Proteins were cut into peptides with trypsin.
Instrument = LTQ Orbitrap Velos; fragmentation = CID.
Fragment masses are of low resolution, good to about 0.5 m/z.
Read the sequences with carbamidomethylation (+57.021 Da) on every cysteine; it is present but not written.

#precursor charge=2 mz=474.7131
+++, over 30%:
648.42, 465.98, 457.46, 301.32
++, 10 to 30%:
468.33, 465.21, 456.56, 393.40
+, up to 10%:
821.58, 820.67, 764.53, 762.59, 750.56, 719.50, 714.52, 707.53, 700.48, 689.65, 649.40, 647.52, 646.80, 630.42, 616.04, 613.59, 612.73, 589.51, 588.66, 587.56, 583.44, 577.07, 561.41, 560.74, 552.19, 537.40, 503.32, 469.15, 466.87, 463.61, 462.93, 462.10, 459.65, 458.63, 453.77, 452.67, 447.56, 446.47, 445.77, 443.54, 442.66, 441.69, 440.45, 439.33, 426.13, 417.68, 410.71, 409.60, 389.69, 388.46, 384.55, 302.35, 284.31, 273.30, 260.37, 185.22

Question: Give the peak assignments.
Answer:
* 185.22 = y1 +R[Label:13C(6)15N(4)]
* 446.47 = y3 +FN
* 561.41 = y4 +D
* 648.42 = y5 +S
* 393.40 = y6(2+) +H
* 301.32 = b2 +YH
* 503.32 = b4 +SD
* 630.42 = y5-H2O
* 273.30 = a2
* 465.98 = precursor-H2O(2+)
* 447.56 = y3 13C
* 649.40 = y5 13C

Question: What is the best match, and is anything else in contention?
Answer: YHSDFNR[Label:13C(6)15N(4)], probability 95%

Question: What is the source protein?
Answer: Scaffold attachment factor B1 (SAFB, Q15424), residues 736 to 742.